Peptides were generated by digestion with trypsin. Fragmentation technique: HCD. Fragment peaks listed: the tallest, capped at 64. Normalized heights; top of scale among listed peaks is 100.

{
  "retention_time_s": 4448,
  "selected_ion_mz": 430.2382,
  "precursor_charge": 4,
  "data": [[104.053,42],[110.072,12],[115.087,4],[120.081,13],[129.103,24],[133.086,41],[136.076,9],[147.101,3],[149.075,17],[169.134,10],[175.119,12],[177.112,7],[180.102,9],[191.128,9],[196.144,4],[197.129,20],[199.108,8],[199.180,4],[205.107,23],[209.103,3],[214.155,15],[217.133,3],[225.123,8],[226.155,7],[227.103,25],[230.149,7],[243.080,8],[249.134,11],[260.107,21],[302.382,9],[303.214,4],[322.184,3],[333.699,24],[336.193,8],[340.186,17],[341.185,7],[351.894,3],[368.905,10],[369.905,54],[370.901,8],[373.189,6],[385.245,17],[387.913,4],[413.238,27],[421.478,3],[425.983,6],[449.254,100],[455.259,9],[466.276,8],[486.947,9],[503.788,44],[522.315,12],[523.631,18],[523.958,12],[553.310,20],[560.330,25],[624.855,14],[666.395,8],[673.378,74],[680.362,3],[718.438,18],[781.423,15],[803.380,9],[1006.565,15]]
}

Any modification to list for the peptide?
Negative.

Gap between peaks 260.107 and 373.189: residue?
The spacing of 113.082 matches leucine or isoleucine (L/I), whose residue mass is 113.084.

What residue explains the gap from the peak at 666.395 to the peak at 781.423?
Gap of 115.028 observed, consistent with residue mass 115.027 for aspartate (D).

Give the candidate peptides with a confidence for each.
MQLPELPKDISYKR [0.99]

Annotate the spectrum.
y11+++ 449.25; y11++ 673.38; y8++ 503.79; imm(M) 104.05; internal PE 227.10; y9++ 560.33; y5++ 333.70; b2+ 260.11; y4+ 553.31; internal LPE 340.19; y6+ 781.42; y8+ 1006.57; y10++ 624.86; y1+ 175.12; y12+++ 486.95; imm(Y) 136.08; y7++ 455.26; y8+++ 336.19; b2-NH3+ 243.08; internal PE-CO 199.11; y5+ 666.40; y3+ 466.28; internal PKD 341.19; internal PK 226.16; b3+ 373.19; precursor-NH3++++ 425.98; y2+ 303.21; internal PELPKD 680.36

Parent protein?
Tyrosine-protein kinase JAK1 (JAK1, P23458), residues 206 to 219.

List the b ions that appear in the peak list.
b2 and b3.

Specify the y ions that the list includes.
y1, y2, y3, y4, y5, y6, y7, y8, y9, y10, y11 and y12.

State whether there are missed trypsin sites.
2 missed: after K8 and K13.